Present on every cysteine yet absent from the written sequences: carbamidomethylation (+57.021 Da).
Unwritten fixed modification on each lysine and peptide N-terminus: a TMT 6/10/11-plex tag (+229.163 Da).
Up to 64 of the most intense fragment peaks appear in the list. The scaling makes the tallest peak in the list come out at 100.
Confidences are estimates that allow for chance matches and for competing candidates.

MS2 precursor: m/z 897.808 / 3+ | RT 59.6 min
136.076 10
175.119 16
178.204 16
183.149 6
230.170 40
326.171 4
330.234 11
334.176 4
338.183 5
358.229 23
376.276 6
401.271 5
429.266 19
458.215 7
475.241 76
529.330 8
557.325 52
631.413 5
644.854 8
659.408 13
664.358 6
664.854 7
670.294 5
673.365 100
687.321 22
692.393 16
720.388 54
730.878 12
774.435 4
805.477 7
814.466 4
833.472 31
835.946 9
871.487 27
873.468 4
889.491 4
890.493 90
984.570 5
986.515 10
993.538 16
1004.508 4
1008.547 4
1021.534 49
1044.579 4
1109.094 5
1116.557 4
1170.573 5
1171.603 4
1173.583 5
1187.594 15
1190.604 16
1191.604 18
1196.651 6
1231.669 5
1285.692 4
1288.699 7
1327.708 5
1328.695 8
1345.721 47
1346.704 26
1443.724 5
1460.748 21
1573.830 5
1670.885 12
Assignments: 673.365: y9++; 890.493: b6; 475.241: y3; 720.388: b4; 557.325: b3; 1021.534: b7; 1345.721: y9; 230.170: intact tag; 833.472: b5; 1346.704: b10; 358.229: b1; 687.321: y5; 1460.748: y10; 429.266: b2; 993.538: a7; 175.119: y1; 692.393: a4; 659.408: internal GPFK; 730.878: y10++; 1670.885: y12; 330.234: a1; 136.076: Y immonium; 986.515: y15++; 835.946: y12++; 529.330: a3; 644.854: y8++; 1328.695: b10-H2O; 1288.699: y8; 458.215: y3-NH3; 805.477: a5; 664.854: y9-NH3++; 664.358: y9-H2O++; 401.271: a2; 338.183: y2; 1231.669: b9; 1573.830: y11; 670.294: y5-NH3; 1327.708: y9-H2O; 1443.724: y10-NH3; 1109.094: b16++; 814.466: internal PFKPD; 873.468: b6-NH3; 326.171: internal PIN[Deamidated]; 1044.579: y6; 1004.508: b7-NH3; 334.176: internal YLG
Proposed sequence: QAQYLGMPIN[Deamidated]GPFKPDHYR
Reliability: 0.99
Mods: deamidation on N10 | Chemical formula: C118[13C]8H189N29[15N]2O32S | Cleavages seen: 16 of 18 | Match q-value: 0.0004 | Neutral mass: 2690.402 Da | Stretches of unproven order: P12-F13, P15-D16

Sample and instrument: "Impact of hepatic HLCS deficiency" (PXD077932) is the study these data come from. The sample material stems from Mus musculus. Experimental condition: run type: fraction series; material: liver; genotype: Hlcs floxed; time: 24 h fasted; tmt mix: eGFP-injected control and iCre-injected Hlcs liver knockout; fraction: 8. Proteins were cut into peptides with trypsin. Instrument and fragmentation method: Orbitrap Fusion Lumos, HCD.